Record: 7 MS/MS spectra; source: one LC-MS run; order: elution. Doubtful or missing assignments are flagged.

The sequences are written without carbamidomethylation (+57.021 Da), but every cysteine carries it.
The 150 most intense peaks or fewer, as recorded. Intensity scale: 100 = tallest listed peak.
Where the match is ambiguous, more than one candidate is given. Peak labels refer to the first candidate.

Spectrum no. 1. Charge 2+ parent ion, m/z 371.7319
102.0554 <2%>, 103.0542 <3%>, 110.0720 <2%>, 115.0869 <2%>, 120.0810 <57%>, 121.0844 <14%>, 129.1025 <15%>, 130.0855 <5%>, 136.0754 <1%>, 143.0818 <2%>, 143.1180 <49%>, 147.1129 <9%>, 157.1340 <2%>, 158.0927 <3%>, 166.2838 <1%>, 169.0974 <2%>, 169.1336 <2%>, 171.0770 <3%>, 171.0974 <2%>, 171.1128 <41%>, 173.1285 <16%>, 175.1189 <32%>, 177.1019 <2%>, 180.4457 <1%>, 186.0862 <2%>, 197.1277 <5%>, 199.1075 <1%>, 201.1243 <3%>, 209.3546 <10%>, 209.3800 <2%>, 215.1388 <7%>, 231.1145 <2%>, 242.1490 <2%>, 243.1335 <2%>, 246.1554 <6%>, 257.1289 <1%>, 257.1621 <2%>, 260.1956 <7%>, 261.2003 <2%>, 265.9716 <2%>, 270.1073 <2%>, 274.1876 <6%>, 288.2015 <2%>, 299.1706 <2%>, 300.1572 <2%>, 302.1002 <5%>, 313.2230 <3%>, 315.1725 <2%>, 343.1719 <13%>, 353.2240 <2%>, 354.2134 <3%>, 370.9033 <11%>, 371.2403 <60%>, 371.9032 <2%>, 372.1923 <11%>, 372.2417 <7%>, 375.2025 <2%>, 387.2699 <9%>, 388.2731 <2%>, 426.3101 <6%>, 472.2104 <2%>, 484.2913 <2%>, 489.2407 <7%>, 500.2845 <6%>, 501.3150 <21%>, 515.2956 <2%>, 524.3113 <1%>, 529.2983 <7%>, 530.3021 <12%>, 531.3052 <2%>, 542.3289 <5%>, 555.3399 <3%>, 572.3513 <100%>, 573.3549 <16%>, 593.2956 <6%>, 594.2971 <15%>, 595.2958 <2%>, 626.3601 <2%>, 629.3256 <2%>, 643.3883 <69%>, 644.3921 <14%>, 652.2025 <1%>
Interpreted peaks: -
Sequence: no peptide assigned

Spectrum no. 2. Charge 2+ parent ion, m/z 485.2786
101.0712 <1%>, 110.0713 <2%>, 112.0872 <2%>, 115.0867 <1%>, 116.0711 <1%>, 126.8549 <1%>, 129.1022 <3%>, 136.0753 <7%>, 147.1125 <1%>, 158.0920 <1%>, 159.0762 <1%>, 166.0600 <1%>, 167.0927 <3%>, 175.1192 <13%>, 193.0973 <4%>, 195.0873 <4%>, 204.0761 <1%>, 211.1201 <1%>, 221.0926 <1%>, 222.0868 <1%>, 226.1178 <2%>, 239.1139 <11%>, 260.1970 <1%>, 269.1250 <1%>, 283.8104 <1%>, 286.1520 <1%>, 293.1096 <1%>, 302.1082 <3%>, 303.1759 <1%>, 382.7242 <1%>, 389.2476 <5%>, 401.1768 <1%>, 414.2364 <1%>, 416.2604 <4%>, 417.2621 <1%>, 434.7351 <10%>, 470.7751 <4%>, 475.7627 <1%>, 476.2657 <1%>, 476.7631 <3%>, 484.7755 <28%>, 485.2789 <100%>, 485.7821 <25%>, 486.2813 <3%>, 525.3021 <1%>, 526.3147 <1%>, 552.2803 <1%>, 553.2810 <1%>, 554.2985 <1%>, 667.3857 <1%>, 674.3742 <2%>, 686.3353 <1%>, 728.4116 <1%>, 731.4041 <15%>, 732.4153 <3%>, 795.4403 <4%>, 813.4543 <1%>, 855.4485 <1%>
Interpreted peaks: -
Sequence: not identified

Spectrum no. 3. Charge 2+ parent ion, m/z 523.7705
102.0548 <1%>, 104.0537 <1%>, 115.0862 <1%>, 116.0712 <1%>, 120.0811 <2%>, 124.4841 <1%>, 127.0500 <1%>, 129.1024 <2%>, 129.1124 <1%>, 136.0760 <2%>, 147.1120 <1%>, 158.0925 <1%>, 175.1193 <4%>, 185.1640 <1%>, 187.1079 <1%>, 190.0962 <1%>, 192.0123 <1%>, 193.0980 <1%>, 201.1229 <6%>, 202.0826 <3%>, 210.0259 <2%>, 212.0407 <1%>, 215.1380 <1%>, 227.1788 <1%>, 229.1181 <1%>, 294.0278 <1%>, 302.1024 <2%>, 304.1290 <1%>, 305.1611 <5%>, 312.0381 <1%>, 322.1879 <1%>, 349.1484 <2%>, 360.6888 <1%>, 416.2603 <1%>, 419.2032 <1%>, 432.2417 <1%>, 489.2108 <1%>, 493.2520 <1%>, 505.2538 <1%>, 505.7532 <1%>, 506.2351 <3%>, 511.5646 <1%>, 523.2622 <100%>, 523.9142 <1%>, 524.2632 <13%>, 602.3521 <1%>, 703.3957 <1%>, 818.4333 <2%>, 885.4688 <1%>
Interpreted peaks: 147.1120 is y1, 432.2417 is y4, 602.3521 is y6, 703.3957 is y7, 818.4333 is y8, 229.1181 is b2, 129.1024 is y1-H2O, 201.1229 is a2
Sequence: DIDTAVDVAK 80%; something unlisted 20%

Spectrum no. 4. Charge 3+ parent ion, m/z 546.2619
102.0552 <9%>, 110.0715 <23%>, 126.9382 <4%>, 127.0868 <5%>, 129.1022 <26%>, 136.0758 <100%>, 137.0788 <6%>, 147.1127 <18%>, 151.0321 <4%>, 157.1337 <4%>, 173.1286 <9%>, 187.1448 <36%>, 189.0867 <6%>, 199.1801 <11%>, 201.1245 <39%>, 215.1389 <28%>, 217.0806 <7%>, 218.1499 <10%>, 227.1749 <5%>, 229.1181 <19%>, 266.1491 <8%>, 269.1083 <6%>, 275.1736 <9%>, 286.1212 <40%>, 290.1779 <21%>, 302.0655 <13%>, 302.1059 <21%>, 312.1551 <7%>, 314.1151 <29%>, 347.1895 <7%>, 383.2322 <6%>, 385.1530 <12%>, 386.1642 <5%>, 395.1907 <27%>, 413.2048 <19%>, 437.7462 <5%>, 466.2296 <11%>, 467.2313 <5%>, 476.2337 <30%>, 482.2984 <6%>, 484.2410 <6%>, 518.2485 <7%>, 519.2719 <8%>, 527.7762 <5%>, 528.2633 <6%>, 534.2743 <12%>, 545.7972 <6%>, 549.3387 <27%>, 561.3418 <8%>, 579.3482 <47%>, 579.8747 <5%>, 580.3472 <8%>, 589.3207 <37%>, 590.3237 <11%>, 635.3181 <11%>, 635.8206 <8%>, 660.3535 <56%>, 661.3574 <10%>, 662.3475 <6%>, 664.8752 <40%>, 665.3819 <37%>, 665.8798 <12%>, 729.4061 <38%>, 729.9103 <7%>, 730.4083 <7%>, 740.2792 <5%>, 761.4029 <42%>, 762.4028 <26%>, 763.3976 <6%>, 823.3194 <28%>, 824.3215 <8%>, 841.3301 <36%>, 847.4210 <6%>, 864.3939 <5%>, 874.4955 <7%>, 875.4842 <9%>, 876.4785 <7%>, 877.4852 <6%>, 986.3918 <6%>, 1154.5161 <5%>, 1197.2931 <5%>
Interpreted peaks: -
Sequence: unidentified
Several fragments fit a peptide of similar m/z: ESLTAIEEAK (2+, m/z 545.78): 147.1127 is y1, 217.0806 is b2, 218.1499 is y2, 347.1895 is y3, 476.2337 is y4, 589.3207 is y5, 660.3535 is y6, 761.4029 is y7

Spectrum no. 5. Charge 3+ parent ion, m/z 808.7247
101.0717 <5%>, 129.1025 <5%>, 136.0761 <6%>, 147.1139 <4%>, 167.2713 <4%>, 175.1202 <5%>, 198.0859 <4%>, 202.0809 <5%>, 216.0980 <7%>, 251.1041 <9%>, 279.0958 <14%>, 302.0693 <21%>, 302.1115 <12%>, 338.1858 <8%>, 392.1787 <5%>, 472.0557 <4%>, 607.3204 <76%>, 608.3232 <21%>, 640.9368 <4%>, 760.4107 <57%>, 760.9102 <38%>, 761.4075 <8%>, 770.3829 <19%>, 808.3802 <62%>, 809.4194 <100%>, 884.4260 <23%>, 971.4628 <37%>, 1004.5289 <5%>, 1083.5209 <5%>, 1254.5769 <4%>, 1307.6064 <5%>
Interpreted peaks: -
Sequence: none found

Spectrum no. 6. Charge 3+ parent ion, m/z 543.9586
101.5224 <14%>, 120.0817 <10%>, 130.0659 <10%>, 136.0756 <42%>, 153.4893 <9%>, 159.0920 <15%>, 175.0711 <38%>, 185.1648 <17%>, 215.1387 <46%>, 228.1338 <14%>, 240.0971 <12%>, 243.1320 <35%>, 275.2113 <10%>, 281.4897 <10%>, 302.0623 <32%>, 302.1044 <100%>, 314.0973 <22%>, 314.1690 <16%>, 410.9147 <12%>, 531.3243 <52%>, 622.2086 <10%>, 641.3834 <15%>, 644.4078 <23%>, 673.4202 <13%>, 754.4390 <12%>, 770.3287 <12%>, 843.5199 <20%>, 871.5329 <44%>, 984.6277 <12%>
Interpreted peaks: 275.2113 is y2, 531.3243 is y5, 644.4078 is y6, 871.5329 is y8, 984.6277 is y9, 314.0973 is b3-H2O, 175.0711 is a2, 159.0920 is imm(W)
Sequence: DSEQWINIIAANKK 90%

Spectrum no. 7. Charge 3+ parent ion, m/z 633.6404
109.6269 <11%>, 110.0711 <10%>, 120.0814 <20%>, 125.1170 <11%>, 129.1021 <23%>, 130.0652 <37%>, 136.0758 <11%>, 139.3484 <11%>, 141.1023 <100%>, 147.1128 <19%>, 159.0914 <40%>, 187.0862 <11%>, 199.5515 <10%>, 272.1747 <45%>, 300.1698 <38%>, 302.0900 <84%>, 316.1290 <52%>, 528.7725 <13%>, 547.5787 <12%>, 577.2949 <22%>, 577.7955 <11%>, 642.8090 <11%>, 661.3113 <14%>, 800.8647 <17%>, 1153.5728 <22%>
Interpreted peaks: 147.1128 is y1, 528.7725 is y10(2+), 1153.5728 is y11, 577.2949 is y11(2+), 642.8090 is y12(2+), 300.1698 is b2, 129.1021 is y1-H2O, 272.1747 is a2, 110.0711 is imm(H), 159.0914 is imm(W), 577.7955 is y11(2+) 13C
Sequence: IWWEMPHDGESLVTAK 90%

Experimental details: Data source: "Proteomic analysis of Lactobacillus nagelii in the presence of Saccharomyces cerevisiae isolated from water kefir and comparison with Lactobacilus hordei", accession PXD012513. Label-free proteomics of water kefir lactic acid bacteria (Lactobacillus nagelii and Lactobacillus hordei) grown alone or in co-culture with Saccharomyces cerevisiae, to predict metabolic exchange between bacteria and yeast. Cultures were grown in water kefir medium for 10 h in triplicate; this dataset holds a single-culture L. hordei run. The sample: organism: Liquorilactobacillus hordei; strain: TMW 1.1822; material: whole culture cells; treatment: none (single culture); time: 10 hour; medium: water kefir medium. Enzyme: trypsin. Precursors were fragmented using HCD; instrument: Q Exactive HF.